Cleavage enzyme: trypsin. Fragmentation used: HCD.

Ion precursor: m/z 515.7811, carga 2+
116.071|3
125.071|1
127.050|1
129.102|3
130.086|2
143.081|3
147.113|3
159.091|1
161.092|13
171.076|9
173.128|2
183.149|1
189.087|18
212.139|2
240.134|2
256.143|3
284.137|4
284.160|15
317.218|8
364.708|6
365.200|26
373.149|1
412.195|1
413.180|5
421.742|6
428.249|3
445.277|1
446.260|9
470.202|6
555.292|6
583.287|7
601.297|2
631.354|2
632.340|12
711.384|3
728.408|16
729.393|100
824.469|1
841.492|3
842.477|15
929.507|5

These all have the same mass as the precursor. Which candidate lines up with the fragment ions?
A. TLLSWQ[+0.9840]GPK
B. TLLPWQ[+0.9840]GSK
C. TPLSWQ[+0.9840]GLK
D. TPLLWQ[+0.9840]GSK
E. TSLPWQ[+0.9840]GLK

Candidate E, TSLPWQ[+0.9840]GLK.

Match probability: 99%
Identified fragments: {"y1-H2O": 129.10, "y1-NH3": 130.09, "y1": 147.11, "immonium W": 159.09, "a2": 161.09, "b2-H2O": 171.08, "b2": 189.09, "int PW-CO": 256.14, "int PW": 284.14, "b3-H2O": 284.16, "y3": 317.22, "y6²⁺": 365.20, "int WQ[+0.9840]G": 373.15, "int PWQ[+0.9840]": 413.18, "y7²⁺": 421.74, "y4-H2O": 428.25, "y4": 446.26, "int PWQ[+0.9840]G": 470.20, "int PWQ[+0.9840]GL": 583.29, "y5": 632.34, "y6": 729.39, "y7": 842.48, "y8": 929.51}